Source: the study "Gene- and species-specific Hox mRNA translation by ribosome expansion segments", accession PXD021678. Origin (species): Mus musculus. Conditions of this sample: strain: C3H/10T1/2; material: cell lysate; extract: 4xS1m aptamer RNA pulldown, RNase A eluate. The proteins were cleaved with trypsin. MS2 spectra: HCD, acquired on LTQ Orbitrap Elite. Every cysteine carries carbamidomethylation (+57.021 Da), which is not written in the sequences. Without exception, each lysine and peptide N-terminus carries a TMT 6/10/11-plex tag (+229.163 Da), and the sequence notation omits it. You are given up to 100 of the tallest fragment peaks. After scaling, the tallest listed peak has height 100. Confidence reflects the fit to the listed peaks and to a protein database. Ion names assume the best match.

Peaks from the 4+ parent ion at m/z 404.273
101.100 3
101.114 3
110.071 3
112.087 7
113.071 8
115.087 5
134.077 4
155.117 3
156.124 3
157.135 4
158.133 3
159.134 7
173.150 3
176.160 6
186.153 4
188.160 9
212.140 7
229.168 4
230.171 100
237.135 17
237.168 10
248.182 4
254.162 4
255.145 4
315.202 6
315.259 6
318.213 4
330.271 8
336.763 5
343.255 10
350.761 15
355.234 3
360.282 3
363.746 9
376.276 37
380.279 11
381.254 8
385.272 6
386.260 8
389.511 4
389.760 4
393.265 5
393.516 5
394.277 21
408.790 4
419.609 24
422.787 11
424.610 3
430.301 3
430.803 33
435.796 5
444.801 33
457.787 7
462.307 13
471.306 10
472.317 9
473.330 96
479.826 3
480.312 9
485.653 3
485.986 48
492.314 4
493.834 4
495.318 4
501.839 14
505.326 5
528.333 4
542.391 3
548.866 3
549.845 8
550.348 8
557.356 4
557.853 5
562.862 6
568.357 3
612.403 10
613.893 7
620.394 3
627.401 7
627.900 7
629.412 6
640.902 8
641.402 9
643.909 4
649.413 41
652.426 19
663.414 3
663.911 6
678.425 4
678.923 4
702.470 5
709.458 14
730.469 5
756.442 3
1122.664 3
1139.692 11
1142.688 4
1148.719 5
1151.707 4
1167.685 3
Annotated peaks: 376.276 y(1) +K, 473.330 y(2) +P, 237.168 y(2)^2+, 363.746 y(4)^2+ +PR, 457.787 y(6)^2+ +ST, 424.610 y(7)^3+ +K, 343.255 b(1) +L, 350.761 b(2)^2+ +K, 394.277 b(3)^2+ +S, 444.801 b(4)^2+ +T, 381.254 b(6)^3+ +PR, 612.403 y(3)-NH3, 709.458 y(4)-NH3, 355.234 y(4)-NH3^2+, 627.900 y(7)-NH3^2+, 385.272 b(3)-H2O^2+, 435.796 b(4)-H2O^2+, 562.862 b(6)-NH3^2+, 315.259 a(1), 112.087 imm(R-NH3), 230.171 whole tag
Best hit: LKSTPRPK
Certainty: confident, 99%
Modified residues: only the fixed ones; Calculated monoisotopic mass: 1613.0597 Da; Intensity explained: 42%; Bonds covered: 6 of 7; Residues the ladder does not order: P5-R6